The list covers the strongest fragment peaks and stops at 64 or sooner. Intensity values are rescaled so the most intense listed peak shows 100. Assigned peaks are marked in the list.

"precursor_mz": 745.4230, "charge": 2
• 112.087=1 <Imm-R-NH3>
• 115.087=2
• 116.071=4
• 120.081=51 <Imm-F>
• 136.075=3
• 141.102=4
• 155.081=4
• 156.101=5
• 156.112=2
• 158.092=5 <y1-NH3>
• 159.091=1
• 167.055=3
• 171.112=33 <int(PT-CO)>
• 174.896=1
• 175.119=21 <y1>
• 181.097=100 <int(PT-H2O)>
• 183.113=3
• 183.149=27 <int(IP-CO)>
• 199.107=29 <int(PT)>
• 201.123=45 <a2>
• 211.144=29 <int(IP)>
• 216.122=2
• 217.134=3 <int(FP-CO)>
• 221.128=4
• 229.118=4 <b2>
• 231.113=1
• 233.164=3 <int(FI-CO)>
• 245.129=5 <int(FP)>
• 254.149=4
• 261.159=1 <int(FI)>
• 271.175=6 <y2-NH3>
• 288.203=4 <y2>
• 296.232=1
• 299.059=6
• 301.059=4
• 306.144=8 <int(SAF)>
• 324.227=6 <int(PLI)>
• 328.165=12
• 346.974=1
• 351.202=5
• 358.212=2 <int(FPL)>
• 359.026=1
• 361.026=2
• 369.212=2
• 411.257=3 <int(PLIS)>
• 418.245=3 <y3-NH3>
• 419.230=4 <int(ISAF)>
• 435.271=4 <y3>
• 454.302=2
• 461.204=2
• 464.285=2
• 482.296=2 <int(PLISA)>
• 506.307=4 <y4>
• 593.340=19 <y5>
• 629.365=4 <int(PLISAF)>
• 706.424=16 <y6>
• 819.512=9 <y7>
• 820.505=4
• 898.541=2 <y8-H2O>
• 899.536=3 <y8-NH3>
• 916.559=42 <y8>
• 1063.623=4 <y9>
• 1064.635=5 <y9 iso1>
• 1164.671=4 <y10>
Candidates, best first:
1. DIPTFPLISAFIR [high, 99%]
Molecular formula: C72H112N16O18 | Matched intensity: 85% | Protein match: Choline transporter-like protein 4 (SLC44A4, Q53GD3) | Protein positions: 481-493 | Precursor neutral mass: 1488.831 Da | Order not fixed by the main ion series: D1-I2

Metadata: Sample from Homo sapiens. Conditions of this sample: material: urinary exosomes. Fragmentation: HCD.